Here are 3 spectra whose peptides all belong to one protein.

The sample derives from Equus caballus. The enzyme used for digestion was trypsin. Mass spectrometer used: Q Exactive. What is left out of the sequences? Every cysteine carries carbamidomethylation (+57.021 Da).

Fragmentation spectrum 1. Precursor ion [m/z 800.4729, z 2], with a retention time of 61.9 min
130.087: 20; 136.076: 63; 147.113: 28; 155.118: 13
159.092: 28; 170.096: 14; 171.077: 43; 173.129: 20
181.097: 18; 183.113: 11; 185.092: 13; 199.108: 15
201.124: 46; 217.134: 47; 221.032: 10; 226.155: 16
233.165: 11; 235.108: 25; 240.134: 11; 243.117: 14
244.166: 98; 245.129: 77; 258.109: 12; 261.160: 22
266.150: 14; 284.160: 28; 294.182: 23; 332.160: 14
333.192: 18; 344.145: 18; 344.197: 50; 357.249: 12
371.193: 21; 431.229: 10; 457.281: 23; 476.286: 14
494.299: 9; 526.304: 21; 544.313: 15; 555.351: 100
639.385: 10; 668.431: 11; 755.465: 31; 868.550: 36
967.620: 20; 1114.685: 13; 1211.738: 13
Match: LSTSPFVLSIPTLPK (99%)
Fragment assignments:
147.113 → y1 +K
244.166 → y2 +P
357.249 → y3 +L
555.351 → y5 +PT
668.431 → y6 +I
755.465 → y7 +S
868.550 → y8 +L
967.620 → y9 +V
1114.685 → y10 +F
1211.738 → y11 +P
201.124 → b2 +LS
130.087 → y1-NH3
226.155 → y2-H2O
183.113 → b2-H2O
284.160 → b3-H2O
371.193 → b4-H2O
173.129 → a2
181.097 → PT-H2O internal
185.092 → SP internal
199.108 → PT internal
217.134 → PF-CO internal
245.129 → PF internal
332.160 → SPF internal
344.197 → PFV internal
431.229 → SPFV internal
457.281 → PFVL internal
544.313 → PFVLS internal

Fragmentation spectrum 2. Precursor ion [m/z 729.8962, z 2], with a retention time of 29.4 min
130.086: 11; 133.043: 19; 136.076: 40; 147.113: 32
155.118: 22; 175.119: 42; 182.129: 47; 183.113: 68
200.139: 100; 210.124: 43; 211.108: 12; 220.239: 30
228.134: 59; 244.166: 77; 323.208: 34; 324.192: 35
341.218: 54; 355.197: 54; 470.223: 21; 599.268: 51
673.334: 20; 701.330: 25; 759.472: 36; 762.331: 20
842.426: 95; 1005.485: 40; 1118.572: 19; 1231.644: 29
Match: QVLLYPEKDEPK (99%)
Fragment assignments:
147.113 → y1 +K
244.166 → y2 +P
842.426 → y7
1005.485 → y8 +Y
1118.572 → y9 +L
1231.644 → y10 +L
228.134 → b2 +QV
341.218 → b3 +L
130.086 → y1-NH3
355.197 → y3-H2O
470.223 → y4-H2O
210.124 → b2-H2O
211.108 → b2-NH3
323.208 → b3-H2O
324.192 → b3-NH3
200.139 → a2
599.268 → PEKDE internal
136.076 → imm Y

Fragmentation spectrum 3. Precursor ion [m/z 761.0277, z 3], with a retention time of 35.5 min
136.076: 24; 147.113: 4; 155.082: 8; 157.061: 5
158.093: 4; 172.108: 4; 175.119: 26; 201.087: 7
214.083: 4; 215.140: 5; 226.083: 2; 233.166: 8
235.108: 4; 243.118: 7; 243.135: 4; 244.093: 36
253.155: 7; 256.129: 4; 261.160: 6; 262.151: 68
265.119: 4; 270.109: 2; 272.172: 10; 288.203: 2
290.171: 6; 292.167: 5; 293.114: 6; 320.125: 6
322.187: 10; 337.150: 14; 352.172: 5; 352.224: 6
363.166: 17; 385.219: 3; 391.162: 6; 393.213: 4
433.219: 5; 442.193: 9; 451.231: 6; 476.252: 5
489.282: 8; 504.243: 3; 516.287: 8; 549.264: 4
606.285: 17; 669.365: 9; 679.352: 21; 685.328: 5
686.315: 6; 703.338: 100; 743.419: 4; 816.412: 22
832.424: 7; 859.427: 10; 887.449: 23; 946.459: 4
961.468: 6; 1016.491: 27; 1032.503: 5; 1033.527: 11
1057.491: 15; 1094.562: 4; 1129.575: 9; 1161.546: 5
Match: KYTYIYEAESSSGVPGTADSR (99%)
Fragment assignments:
175.119 → y1 +R
262.151 → y2 +S
549.264 → y5 +TAD
606.285 → y6 +G
703.338 → y7 +P
352.172 → y7++
859.427 → y9 +GV
946.459 → y10 +S
292.167 → b2 +KY
393.213 → b3 +T
669.365 → b5 +YI
832.424 → b6 +Y
961.468 → b7 +E
1032.503 → b8 +A
1161.546 → b9 +E
158.093 → y1-NH3
685.328 → y7-H2O
686.315 → y7-NH3
155.082 → PG internal
201.087 → EA internal
256.129 → PGT internal
265.119 → YT internal
293.114 → YE internal
442.193 → PGTAD internal
136.076 → imm Y
Probable second peptide in the scan: AGDFLEAHYNNLR [z=2] - b3 244.093, y2 288.203, b4 391.162, b5 504.243, y4 516.287, y5 679.352, y6 816.412, y7 887.449, y8 1016.491, y9 1129.575

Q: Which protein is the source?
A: Apolipoprotein B (APOB, A0A3Q2HRX3).